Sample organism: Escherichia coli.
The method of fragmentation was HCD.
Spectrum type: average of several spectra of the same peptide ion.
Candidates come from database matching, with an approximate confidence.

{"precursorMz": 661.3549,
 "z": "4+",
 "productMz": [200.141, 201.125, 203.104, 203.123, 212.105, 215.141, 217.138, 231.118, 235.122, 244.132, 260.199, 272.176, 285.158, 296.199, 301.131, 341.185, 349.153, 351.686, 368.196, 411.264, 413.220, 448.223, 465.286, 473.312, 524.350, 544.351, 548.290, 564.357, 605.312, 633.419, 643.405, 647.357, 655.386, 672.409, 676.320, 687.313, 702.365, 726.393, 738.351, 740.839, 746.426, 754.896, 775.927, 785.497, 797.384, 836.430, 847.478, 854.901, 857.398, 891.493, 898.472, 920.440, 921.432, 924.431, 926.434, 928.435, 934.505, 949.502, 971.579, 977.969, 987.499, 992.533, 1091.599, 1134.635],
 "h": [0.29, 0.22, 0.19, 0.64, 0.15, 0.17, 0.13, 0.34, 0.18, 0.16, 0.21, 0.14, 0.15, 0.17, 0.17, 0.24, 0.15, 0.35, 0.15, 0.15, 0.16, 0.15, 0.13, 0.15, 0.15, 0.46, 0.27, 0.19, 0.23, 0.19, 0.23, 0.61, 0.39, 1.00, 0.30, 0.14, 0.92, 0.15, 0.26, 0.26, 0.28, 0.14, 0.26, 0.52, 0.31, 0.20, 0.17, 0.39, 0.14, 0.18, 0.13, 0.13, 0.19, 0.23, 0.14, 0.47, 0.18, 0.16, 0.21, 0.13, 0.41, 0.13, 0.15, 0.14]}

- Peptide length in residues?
  Length: 23 residues.

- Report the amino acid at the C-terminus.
  Lysine, K.

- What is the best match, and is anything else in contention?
  AKGYQVVTSPDKAYYWIQANVLK
Match probability: 99%
Other candidates: none found

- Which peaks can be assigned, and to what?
  * 260.199 = y2
* 473.312 = y4
* 544.351 = y5
* 672.409 = y6
* 785.497 = y7
* 971.579 = y8
* 1134.635 = y9
* 898.472 = y15^2
* 200.141 = b2
* 548.290 = b5
* 647.357 = b6
* 746.426 = b7
* 847.478 = b8
* 934.505 = b9
* 754.896 = b14^2
* 836.430 = b15^2
* 655.386 = y6-NH3
* 285.158 = int. ANV
* 341.185 = int. PDK
* 349.153 = int. GYQ
* 413.220 = int. QANV
* 448.223 = int. GYQV
* 738.351 = int. PDKAYY